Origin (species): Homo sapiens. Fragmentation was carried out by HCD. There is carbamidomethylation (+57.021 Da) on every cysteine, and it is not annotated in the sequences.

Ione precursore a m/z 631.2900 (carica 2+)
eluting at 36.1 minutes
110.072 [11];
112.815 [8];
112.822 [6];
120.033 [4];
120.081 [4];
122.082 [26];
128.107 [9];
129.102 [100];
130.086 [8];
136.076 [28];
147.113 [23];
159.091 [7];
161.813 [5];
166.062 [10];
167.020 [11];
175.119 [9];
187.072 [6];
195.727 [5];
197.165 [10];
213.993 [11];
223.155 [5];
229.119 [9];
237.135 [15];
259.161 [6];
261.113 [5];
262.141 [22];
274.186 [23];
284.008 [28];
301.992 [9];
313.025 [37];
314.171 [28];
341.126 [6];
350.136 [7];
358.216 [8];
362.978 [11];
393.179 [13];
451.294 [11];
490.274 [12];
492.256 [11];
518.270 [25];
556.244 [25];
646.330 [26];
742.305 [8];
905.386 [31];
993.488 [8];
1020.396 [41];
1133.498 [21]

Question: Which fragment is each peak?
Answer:
y1+: 147.113
y2+: 262.141
y3+: 393.179
y4+: 556.244
y6+: 742.305
y7+: 905.386
y8+: 1020.396
y9+: 1133.498
y1-H2O+: 129.102
y1-NH3+: 130.086
internal YGE: 350.136
imm(Y): 136.076

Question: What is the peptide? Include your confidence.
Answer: KIDYGEYMDK (0.99)

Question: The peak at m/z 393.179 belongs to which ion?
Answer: mz=393.179; ion=y3+; description=the last 3 residues (MDK), charge 1+

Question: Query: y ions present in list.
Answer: y1, y2, y3, y4, y6, y7, y8 and y9.